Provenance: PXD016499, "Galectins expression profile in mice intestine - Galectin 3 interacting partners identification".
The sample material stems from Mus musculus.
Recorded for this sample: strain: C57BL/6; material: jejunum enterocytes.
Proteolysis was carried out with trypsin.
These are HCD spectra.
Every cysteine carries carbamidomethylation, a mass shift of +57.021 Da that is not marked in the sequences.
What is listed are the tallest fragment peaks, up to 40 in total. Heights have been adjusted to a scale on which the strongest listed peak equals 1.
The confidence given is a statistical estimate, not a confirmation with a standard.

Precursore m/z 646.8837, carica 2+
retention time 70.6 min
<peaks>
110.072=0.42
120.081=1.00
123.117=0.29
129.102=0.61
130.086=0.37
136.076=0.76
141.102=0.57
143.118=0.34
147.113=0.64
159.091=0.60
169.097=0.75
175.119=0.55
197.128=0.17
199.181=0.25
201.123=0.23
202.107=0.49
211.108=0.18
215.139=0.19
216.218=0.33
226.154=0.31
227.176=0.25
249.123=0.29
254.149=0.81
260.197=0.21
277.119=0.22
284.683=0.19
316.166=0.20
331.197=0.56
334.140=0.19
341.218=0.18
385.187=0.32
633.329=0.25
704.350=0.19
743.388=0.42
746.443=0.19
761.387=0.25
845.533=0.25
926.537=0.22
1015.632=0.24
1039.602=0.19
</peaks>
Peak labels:
y1	147.11
y2	260.20
y8	926.54
y9	1039.60
b2	254.15
b5	633.33
y1-H2O	129.10
y1-NH3	130.09
a2	226.15
immonium H	110.07
Top hit: [+26.0157]-VQIEHISSLIK
Estimated confidence: 90%
Modifications: an acetaldehyde adduct on the N-terminus
Precursor mass error: +2.2 ppm
From protein: 26S proteasome non-ATPase regulatory subunit 11 (Psmd11, Q8BG32)
Location: 345-355
Precursor neutral mass: 1291.753 Da
Order not fixed by the main ion series: V1-Q2, E4-H5, I6-L9